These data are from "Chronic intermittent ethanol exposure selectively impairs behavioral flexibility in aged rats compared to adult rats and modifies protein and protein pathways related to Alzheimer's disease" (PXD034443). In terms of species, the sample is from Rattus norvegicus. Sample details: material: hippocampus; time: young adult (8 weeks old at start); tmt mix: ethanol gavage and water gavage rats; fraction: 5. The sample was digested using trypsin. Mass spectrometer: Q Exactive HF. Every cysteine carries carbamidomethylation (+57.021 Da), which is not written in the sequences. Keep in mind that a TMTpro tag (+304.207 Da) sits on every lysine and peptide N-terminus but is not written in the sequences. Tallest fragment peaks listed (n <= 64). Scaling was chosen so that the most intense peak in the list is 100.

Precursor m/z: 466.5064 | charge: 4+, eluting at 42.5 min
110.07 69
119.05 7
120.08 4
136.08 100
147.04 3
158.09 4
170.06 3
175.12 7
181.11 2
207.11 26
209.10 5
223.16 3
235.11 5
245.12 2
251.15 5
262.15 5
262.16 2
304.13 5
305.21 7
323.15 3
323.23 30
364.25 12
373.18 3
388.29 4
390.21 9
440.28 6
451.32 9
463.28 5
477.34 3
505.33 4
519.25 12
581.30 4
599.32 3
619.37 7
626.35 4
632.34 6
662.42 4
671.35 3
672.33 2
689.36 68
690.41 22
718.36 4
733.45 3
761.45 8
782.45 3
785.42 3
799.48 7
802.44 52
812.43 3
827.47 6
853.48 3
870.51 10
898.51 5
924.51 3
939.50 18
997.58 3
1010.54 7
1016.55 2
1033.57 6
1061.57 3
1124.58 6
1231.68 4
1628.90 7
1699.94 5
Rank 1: YASINAHLGIEQSR
Posterior probability: 99%
Mods: only the fixed ones
Error: -0.3 ppm
Matched intensity: 65%
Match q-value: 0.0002
From protein: Casein kinase I isoform alpha (Csnk1a1, P97633)
Residues the ladder does not order: Y1-S3
Annotated peaks:
110.07 69 Imm-H
119.05 7 unknown
120.08 4 unknown
136.08 100 Imm-Y
147.04 3 unknown
158.09 4 y1-NH3+
170.06 3 unknown
175.12 7 y1+
181.11 2 internal AH-CO
207.11 26 unknown
209.10 5 internal AH
223.16 3 internal HL-CO
235.11 5 unknown
245.12 2 y2-NH3+
251.15 5 internal HL
262.15 5 y2+
262.16 2 unknown
304.13 5 unknown
305.21 7 intact tag
323.15 3 internal NAH
323.23 30 unknown
364.25 12 unknown
373.18 3 y3-NH3+
388.29 4 unknown
390.21 9 y3+
440.28 6 a1+
451.32 9 unknown
463.28 5 unknown
477.34 3 unknown
505.33 4 unknown
519.25 12 y4+
581.30 4 unknown
599.32 3 unknown
619.37 7 unknown
626.35 4 b3+
632.34 6 y5+
662.42 4 unknown
671.35 3 y6-H2O+
672.33 2 y6-NH3+
689.36 68 y6+
690.41 22 unknown
718.36 4 unknown
733.45 3 unknown
761.45 8 unknown
782.45 3 unknown
785.42 3 y7-NH3+
799.48 7 unknown
802.44 52 y7+
812.43 3 unknown
827.47 6 unknown
853.48 3 unknown
870.51 10 unknown
898.51 5 unknown
924.51 3 b6+
939.50 18 y8+
997.58 3 unknown
1010.54 7 y9+
1016.55 2 unknown
1033.57 6 a7+
1061.57 3 b7+
1124.58 6 y10+
1231.68 4 b9+
1628.90 7 unknown
1699.94 5 unknown